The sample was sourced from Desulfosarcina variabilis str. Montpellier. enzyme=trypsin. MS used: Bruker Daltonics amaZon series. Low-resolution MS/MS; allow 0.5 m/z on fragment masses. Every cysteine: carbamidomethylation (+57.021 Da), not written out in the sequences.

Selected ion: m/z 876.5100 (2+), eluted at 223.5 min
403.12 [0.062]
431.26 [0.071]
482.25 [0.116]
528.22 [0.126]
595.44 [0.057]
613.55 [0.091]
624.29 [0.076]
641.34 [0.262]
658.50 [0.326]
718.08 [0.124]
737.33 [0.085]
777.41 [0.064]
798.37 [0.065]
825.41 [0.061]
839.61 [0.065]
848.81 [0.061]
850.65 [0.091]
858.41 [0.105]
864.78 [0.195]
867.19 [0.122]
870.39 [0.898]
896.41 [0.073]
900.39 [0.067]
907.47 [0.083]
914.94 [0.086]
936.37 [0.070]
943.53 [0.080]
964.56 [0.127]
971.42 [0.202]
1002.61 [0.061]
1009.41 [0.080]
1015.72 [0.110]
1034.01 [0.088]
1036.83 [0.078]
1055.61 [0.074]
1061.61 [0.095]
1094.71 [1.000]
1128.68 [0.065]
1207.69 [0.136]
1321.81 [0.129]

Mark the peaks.
624.29 y5
737.33 y6
850.65 y7
1094.71 y9
1207.69 y10
1321.81 y11
718.08 y12 2+
431.26 b4
658.50 b6
1015.72 b9
1128.68 b10
595.44 y10-H2O 2+
641.34 b6-NH3

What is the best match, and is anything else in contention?
FGLINLPFLINSFEK
Confidence in the match: high